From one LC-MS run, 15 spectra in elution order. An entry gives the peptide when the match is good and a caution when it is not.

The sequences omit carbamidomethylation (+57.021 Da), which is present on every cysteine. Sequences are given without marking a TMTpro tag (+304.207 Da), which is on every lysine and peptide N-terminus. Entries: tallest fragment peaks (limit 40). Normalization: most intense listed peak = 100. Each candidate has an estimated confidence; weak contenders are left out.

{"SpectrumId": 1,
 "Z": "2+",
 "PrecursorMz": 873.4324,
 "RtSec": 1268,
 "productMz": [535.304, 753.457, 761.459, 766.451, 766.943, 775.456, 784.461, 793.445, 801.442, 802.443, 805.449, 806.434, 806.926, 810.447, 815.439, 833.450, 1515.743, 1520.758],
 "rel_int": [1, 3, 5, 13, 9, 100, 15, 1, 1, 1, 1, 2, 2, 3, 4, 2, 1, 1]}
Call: TENRS[Phospho]RS[Phospho]K
Assignment confidence: 90%
Could also be: none in contention
Precursor error: -1.0 ppm | Intensity explained: 1% | Cleavages seen: 2 of 7 | Source protein: Probable ATP-dependent RNA helicase DDX46 (Ddx46, Q569Z5) | Position in protein: 114-121
Fragment matches:
* 535.304 = b2
* 805.449 = b4

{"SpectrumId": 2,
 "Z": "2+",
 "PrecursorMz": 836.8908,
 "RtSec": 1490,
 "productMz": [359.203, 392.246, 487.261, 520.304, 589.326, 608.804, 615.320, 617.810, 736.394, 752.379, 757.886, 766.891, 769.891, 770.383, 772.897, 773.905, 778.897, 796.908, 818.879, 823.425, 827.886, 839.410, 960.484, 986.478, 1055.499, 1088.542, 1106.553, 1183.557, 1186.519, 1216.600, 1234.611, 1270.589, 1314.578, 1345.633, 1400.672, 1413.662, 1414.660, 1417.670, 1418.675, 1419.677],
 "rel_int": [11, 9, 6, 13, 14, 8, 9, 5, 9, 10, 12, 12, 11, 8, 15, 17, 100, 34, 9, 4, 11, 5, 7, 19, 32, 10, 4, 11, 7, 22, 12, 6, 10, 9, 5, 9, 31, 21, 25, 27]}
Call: SQS[Phospho]FSHQQPSR
Assignment confidence: 99%
Could also be: none in contention
Precursor error: -1.2 ppm | Intensity explained: 38% | Cleavages seen: 8 of 10 | Source protein: Trafficking protein particle complex subunit 14 (Trappc14, Q3UTZ3) | Position in protein: 515-525
Fragment matches:
* 359.203 = y3
* 392.246 = b1
* 487.261 = y4
* 520.304 = b2
* 589.326 = b3-H3PO4
* 608.804 = b8-H3PO4^2
* 615.320 = y5
* 736.394 = b4-H3PO4
* 752.379 = y6
* 823.425 = b5-H3PO4
* 827.886 = precursor-H2O^2
* 839.410 = y7
* 960.484 = b6-H3PO4
* 986.478 = y8
* 1055.499 = y9-H3PO4
* 1088.542 = b7-H3PO4
* 1183.557 = y10-H3PO4
* 1186.519 = b7
* 1216.600 = b8-H3PO4
* 1314.578 = b8

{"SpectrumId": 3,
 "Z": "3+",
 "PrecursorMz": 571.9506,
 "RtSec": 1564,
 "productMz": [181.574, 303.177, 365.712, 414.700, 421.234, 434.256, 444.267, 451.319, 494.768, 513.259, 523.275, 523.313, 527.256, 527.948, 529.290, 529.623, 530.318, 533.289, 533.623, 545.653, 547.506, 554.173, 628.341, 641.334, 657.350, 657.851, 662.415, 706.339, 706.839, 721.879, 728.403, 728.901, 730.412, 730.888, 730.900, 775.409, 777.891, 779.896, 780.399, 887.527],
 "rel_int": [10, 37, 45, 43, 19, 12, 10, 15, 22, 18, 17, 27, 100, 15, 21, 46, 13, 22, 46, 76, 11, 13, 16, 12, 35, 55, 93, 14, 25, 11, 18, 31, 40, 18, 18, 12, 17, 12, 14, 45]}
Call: SHRSS[Phospho]FPVEQR
Assignment confidence: 55%
Could also be: S[Phospho]HRSSFPVEQR - 20%; SHRS[Phospho]SFPVEQR - 15%
The fragments leave the site open.
Source protein: Serine/threonine-protein kinase SIK2 (Sik2, Q8CFH6) | Position in protein: 339-349
Fragment matches (best match):
* 303.177 = y2
* 421.234 = b5-H3PO4^2
* 494.768 = b6-H3PO4^2
* 628.341 = y5
* 657.350 = b9-H3PO4^2
* 657.851 = b9-H3PO4^2+i
* 706.339 = b9^2
* 775.409 = y6

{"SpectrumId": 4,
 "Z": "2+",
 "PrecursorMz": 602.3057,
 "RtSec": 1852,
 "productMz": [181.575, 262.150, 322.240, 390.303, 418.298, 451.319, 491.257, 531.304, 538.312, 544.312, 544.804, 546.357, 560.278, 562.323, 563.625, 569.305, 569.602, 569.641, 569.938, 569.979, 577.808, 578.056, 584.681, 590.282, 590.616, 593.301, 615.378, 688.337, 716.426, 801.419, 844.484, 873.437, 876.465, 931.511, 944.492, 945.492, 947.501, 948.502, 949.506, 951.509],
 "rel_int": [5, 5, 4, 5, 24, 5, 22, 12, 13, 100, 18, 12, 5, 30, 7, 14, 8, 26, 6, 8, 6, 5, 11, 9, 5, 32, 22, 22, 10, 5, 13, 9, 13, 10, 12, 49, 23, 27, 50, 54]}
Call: LQS[Phospho]TQSR
Assignment confidence: 98%
Could also be: none in contention
Precursor error: -1.0 ppm | Intensity explained: 25% | Cleavages seen: 4 of 6 | Source protein: Plakophilin-2 (Pkp2, Q9CQ73) | Position in protein: 249-255
Fragment matches:
* 262.150 = y2
* 390.303 = a1
* 418.298 = b1
* 491.257 = y4
* 546.357 = b2
* 560.278 = y5-H3PO4
* 593.301 = precursor-H2O^2
* 615.378 = b3-H3PO4
* 688.337 = y6-H3PO4
* 716.426 = b4-H3PO4
* 844.484 = b5-H3PO4
* 931.511 = b6-H3PO4

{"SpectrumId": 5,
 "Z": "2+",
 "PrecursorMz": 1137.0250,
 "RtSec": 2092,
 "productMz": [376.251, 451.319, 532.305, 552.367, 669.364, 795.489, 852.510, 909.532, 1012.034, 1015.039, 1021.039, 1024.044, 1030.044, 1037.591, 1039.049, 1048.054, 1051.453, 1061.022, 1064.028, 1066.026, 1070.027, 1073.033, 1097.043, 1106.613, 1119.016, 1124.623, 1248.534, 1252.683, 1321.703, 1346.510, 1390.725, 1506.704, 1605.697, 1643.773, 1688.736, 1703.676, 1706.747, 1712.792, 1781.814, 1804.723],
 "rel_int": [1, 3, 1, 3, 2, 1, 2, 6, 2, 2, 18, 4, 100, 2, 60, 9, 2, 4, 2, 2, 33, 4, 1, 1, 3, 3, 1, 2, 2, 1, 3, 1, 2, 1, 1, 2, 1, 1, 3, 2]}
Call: ASS[Phospho]HSS[Phospho]QSQGGGSVTK
Assignment confidence: 55%
Could also be: ASS[Phospho]HS[Phospho]SQSQGGGSVTK - 15%; AS[Phospho]SHSS[Phospho]QSQGGGSVTK - 15%; anything else - 15%
The fragments leave the site open.
Source protein: Prelamin-A/C (Lmna, P48678) | Position in protein: 402-417
Fragment matches (best match):
* 376.251 = b1
* 451.319 = y1
* 532.305 = b3-H3PO4
* 552.367 = y2
* 669.364 = b4-H3PO4
* 795.489 = y5
* 852.510 = y6
* 909.532 = y7
* 1037.591 = y8
* 1051.453 = b7-H3PO4
* 1106.613 = y9-H2O
* 1124.623 = y9
* 1252.683 = y10
* 1321.703 = y11-H3PO4
* 1346.510 = b9-H2O
* 1506.704 = y12
* 1643.773 = y13
* 1703.676 = b14-H2O
* 1712.792 = y14-H3PO4
* 1804.723 = b15-H2O

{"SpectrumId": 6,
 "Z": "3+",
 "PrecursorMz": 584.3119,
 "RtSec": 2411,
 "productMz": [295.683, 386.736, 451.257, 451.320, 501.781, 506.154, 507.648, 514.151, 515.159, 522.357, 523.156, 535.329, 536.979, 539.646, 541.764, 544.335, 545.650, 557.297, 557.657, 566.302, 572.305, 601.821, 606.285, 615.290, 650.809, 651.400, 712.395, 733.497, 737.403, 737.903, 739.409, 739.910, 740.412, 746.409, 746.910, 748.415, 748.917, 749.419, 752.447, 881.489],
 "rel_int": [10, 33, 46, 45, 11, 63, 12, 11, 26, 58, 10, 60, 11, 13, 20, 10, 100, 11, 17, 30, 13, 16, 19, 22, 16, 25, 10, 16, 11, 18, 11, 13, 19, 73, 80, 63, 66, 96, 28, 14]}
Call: REIS[Phospho]ETEAK
Assignment confidence: 99%
Could also be: none in contention
Precursor error: -1.2 ppm | Intensity explained: 32% | Cleavages seen: 6 of 8 | Source protein: Transcription factor E3 (Tfe3, Q64092) | Position in protein: 330-338
Fragment matches:
* 295.683 = b2^2
* 386.736 = b4-H3PO4^2
* 451.257 = b5-H3PO4^2
* 451.320 = y1
* 501.781 = b6-H3PO4^2
* 522.357 = y2
* 541.764 = b6-H2O^2
* 566.302 = b7-H3PO4^2
* 601.821 = b8-H3PO4^2
* 606.285 = b7-H2O^2
* 615.290 = b7^2
* 650.809 = b8^2
* 651.400 = y3
* 752.447 = y4
* 881.489 = y5

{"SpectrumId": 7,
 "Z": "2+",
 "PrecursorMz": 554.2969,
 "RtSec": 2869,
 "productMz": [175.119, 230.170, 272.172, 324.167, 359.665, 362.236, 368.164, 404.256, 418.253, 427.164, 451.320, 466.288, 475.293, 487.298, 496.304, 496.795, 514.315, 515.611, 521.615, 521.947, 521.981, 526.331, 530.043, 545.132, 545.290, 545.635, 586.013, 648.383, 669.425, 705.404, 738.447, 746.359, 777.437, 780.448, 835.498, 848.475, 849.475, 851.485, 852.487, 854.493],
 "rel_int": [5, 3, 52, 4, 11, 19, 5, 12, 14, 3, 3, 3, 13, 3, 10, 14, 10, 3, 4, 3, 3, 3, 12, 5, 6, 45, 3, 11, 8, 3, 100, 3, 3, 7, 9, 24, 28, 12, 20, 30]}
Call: GPPLS[Phospho]PR
Assignment confidence: 99%
Could also be: none in contention
Precursor error: -1.6 ppm | Intensity explained: 41% | Cleavages seen: 4 of 6 | Source protein: Queuosine 5'-phosphate N-glycosylase/hydrolase (QNG1, G3X8U3) | Position in protein: 2-8
Fragment matches:
* 175.119 = y1
* 272.172 = y2
* 362.236 = b1
* 545.290 = precursor-H2O^2
* 648.383 = y6-H3PO4
* 669.425 = b4
* 738.447 = b5-H3PO4
* 746.359 = y6
* 835.498 = b6-H3PO4

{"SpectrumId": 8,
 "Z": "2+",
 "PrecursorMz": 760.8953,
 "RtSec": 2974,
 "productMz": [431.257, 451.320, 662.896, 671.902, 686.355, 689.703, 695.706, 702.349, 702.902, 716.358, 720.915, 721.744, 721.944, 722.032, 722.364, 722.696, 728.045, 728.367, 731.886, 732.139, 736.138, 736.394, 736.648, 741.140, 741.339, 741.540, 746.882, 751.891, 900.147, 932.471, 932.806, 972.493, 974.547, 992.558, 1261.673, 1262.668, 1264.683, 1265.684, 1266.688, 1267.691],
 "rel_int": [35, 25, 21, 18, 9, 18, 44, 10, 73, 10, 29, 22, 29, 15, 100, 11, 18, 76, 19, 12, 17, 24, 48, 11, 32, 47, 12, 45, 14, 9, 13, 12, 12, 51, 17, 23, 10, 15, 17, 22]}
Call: GS[Phospho]PDTDIK
Assignment confidence: 90%
Could also be: none in contention
Precursor error: -1.3 ppm | Intensity explained: 17% | Cleavages seen: 2 of 7
Fragment matches:
* 431.257 = b2-H3PO4
* 451.320 = y1
* 751.891 = precursor-H2O^2
* 972.493 = b7-H3PO4
* 974.547 = y6-H2O
* 992.558 = y6

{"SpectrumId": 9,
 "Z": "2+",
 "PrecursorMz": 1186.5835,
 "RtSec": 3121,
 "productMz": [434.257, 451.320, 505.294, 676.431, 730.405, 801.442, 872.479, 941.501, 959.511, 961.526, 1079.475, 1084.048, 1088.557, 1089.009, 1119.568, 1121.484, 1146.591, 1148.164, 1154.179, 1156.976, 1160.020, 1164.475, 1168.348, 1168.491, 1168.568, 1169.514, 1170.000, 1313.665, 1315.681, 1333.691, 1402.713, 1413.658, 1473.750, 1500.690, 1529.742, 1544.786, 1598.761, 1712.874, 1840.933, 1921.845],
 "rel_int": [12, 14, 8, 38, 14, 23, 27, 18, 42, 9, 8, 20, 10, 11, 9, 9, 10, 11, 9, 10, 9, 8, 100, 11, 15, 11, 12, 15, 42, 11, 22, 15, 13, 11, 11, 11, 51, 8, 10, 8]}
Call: EAGPAAASPQESES[Phospho]PQK
Assignment confidence: 99%
Could also be: none in contention
Precursor error: -1.2 ppm | Intensity explained: 60% | Cleavages seen: 10 of 16 | Source protein: Msx2-interacting protein (Spen, Q62504) | Position in protein: 2121-2137
Fragment matches:
* 434.257 = b1
* 451.320 = y1
* 505.294 = b2
* 676.431 = y3
* 730.405 = b5
* 801.442 = b6
* 872.479 = b7
* 941.501 = b8-H2O
* 959.511 = b8
* 961.526 = y6-H3PO4
* 1313.665 = b11
* 1315.681 = y9-H3PO4
* 1402.713 = y10-H3PO4
* 1413.658 = y9
* 1473.750 = y11-H3PO4
* 1500.690 = y10
* 1529.742 = b13
* 1544.786 = y12-H3PO4
* 1598.761 = b14-H3PO4
* 1712.874 = y14-H3PO4
* 1840.933 = y16-H3PO4
* 1921.845 = b16

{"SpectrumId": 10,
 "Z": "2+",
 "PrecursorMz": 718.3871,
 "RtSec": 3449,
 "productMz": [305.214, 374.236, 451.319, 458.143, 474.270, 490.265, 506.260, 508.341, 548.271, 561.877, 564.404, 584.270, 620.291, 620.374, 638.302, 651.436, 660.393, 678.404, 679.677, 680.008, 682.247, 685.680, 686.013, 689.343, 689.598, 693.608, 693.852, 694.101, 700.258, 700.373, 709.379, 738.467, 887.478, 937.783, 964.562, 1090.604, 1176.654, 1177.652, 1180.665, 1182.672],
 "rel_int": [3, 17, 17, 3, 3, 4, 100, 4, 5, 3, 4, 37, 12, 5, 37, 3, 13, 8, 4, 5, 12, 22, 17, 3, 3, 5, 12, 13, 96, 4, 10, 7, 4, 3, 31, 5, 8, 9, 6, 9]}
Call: S[Phospho]PESSIK
Assignment confidence: 80%
Could also be: S[Phospho]PESSLK - 10%
I/L variants: identical fragment masses.
Fragment matches (best match):
* 305.214 = cleaved tag
* 451.319 = y1
* 474.270 = y6-NH3^2
* 564.404 = y2
* 651.436 = y3
* 709.379 = precursor-H2O^2
* 738.467 = y4
* 887.478 = b6-H3PO4
* 964.562 = y6

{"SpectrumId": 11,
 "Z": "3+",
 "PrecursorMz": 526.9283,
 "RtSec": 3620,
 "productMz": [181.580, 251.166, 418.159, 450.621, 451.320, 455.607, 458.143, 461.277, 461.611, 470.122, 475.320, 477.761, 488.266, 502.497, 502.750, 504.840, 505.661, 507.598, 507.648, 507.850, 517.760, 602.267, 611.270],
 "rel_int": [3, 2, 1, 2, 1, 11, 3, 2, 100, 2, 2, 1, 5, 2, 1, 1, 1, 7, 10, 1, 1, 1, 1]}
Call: GLPS[Phospho]TAS[Phospho]GRLR
Assignment confidence: 40%
Could also be: GLPST[Phospho]AS[Phospho]GRLR - 10%; GLPS[Phospho]T[Phospho]ASGRLR - 10%; anything else - 40%
The fragments leave the site open.
Fragment matches (best match):
* 251.166 = y4^2
* 475.320 = b2

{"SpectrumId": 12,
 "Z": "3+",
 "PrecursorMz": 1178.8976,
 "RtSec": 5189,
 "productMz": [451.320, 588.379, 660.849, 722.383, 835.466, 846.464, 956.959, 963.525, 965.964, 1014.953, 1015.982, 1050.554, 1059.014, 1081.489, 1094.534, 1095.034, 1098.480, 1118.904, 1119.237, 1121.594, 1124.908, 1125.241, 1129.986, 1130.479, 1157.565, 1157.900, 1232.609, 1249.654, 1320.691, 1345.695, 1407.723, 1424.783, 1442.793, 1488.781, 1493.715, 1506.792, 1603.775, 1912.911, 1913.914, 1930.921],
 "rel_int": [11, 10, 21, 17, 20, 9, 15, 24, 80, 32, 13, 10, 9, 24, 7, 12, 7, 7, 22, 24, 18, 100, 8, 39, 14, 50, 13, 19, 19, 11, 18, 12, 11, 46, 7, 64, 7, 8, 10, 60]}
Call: M[Oxidation]VGGGLQSAQASVPTEEELSS[Phospho]TEEEHK
Assignment confidence: 50%
Could also be: M[Oxidation]VGGGLQSAQASVPTEEELS[Phospho]STEEEHK - 30%; M[Oxidation]VGGGLQSAQASVPTEEELSST[Phospho]EEEHK - 15%
The fragments leave the site open.
Source protein: Tyrosine-protein phosphatase non-receptor type 1 (Ptpn1, P35821) | Position in protein: 373-399
Fragment matches (best match):
* 451.320 = y1
* 588.379 = y2
* 722.383 = b5
* 835.466 = b6
* 846.464 = y4
* 963.525 = b7
* 965.964 = y14-H3PO4^2
* 1014.953 = y14^2
* 1050.554 = b8
* 1059.014 = y16-H3PO4^2
* 1094.534 = y17-H3PO4^2
* 1095.034 = y17-H3PO4^2+i
* 1121.594 = b9
* 1157.565 = precursor-CH4SO^3
* 1157.900 = precursor-CH4SO^3+i
* 1249.654 = b10
* 1320.691 = b11
* 1345.695 = y9-H3PO4
* 1407.723 = b12
* 1442.793 = b13-CH4SO
* 1488.781 = b13-H2O
* 1506.792 = b13
* 1603.775 = y11-H3PO4
* 1930.921 = y14-H3PO4

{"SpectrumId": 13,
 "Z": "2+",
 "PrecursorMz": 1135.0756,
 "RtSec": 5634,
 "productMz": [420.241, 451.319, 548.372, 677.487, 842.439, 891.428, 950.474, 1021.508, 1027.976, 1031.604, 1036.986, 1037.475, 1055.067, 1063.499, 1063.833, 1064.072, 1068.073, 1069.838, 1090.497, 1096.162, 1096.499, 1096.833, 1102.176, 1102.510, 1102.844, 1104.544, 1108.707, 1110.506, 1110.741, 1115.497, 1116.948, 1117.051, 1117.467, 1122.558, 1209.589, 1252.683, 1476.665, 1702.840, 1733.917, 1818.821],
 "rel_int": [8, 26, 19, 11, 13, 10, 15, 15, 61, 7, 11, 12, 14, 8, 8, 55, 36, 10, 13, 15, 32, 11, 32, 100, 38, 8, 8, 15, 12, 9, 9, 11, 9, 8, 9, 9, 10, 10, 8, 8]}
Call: DSSVQEATSTS[Phospho]DILK
Assignment confidence: 60%
Could also be: DSSVQEATST[Phospho]SDILK - 25%; anything else - 15%
The fragments leave the site open.
Source protein: Serine/arginine repetitive matrix protein 1 (Srrm1, Q52KI8) | Position in protein: 232-246
Fragment matches (best match):
* 420.241 = b1
* 451.319 = y1
* 677.487 = y3
* 950.474 = b6
* 1021.508 = b7
* 1104.544 = b8-H2O
* 1122.558 = b8
* 1209.589 = b9
* 1818.821 = b14

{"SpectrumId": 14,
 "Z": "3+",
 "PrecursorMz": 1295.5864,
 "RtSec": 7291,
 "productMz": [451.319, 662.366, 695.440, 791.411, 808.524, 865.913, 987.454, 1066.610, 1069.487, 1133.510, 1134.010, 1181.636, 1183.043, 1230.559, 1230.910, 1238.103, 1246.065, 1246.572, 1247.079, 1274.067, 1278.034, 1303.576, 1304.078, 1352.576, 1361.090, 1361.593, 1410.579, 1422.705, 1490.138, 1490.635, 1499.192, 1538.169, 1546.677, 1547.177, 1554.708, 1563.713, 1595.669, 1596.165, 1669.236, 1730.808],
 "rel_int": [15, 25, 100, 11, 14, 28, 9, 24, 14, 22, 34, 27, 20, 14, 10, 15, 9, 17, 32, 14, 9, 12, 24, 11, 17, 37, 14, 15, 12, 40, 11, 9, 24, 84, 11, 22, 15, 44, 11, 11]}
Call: ELDEGRYGVYEDENYEVGS[Phospho]DDEEIPFK
Assignment confidence: 90%
Could also be: none in contention
Precursor error: -2.9 ppm | Intensity explained: 82% | Cleavages seen: 11 of 26 | Source protein: Ring finger protein 113A1 (Rnf113a1, Q8R3P8) | Position in protein: 233-259
Fragment matches:
* 451.319 = y1
* 662.366 = b3
* 695.440 = y3
* 791.411 = b4
* 808.524 = y4
* 865.913 = b12^2
* 987.454 = b14^2
* 1066.610 = y6
* 1133.510 = b16^2
* 1134.010 = b16^2+i
* 1181.636 = y7
* 1183.043 = b17^2
* 1246.065 = b19-H3PO4^2
* 1246.572 = b19-H3PO4^2+i
* 1247.079 = b19-H3PO4^2+2i
* 1303.576 = b20-H3PO4^2
* 1304.078 = b20-H3PO4^2+i
* 1352.576 = b20^2
* 1361.090 = b21-H3PO4^2
* 1361.593 = b21-H3PO4^2+i
* 1422.705 = y10-H3PO4
* 1490.138 = b23-H3PO4^2
* 1490.635 = b23-H3PO4^2+i
* 1546.677 = b24-H3PO4^2
* 1547.177 = b24-H3PO4^2+i
* 1595.669 = b24^2
* 1596.165 = b24^2+i
* 1730.808 = b12

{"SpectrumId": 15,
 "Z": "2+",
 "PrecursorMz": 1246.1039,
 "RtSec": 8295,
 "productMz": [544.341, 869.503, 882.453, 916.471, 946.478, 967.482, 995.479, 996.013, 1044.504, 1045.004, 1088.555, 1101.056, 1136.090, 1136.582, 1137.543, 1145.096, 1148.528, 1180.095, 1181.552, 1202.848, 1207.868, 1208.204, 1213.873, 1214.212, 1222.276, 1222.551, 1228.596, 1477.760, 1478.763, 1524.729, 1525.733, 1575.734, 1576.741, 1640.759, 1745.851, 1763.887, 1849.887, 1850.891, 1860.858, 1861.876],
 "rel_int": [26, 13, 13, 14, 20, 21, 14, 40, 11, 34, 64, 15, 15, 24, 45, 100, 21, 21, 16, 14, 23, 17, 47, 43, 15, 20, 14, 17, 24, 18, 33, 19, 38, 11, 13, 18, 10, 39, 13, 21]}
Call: GLS[Phospho]PLDNHELDGLDQVGQIS
Assignment confidence: 90%
Could also be: none in contention
Precursor error: -1.3 ppm | Intensity explained: 25% | Cleavages seen: 6 of 19 | Source protein: Liprin-beta-2 (Ppfibp2, O35711) | Position in protein: 863-882
Fragment matches:
* 544.341 = b3-H3PO4
* 869.503 = b6-H3PO4
* 916.471 = y9
* 967.482 = b6
* 1044.504 = b16^2
* 1477.760 = b11-H3PO4
* 1478.763 = b11-H3PO4+i
* 1524.729 = y14
* 1525.733 = y14+i
* 1575.734 = b11
* 1745.851 = b13
* 1849.887 = y17
* 1860.858 = b14
* 1861.876 = b14+i

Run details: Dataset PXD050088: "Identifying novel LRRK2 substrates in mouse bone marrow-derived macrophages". Source organism: Mus musculus. The study asks how the Parkinson's disease-linked LRRK2 G2019S variant, and a kinase-dead D1994A mutant, change LRRK2 substrate phosphorylation in mouse bone marrow-derived macrophages after lysosomal damage. Wild-type and mutant macrophages, untreated or treated with LLOMe, were compared by TMTpro 16-plex proteomics and phosphoproteomics with four replicates per condition. The sample: material: bone marrow-derived macrophages. The digest was prepared with trypsin. How were the spectra acquired? On Orbitrap Eclipse, using CID.